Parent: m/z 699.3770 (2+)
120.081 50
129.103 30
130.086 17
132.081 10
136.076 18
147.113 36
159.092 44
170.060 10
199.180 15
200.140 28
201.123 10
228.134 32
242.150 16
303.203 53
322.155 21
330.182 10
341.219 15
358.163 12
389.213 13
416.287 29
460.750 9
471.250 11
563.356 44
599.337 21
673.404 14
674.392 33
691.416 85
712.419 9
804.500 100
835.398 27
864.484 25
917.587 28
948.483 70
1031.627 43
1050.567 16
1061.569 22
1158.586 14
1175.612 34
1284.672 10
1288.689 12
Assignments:
147.113	y1
864.484	y8
1050.567	y9
1284.672	y11
201.123	b2
129.103	y1-H2O
130.086	y1-NH3
330.182	b3-H2O
120.081	F immonium
159.092	W immonium
Peptide call: ISFWDAVATFIK (prob. 0.90)
Modified residues: none | Molecular formula: C69H100N14O17 | Mass error: +0.3 ppm | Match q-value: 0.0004 | Observed mass: 1396.739 Da | Order not fixed by the main ion series: D5-I11

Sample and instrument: This one is from Bacillus subtilis subsp. subtilis str. 168. Conditions of this sample: strain: 168. Enzymatic digestion was performed using trypsin. Instrument | Q Exactive.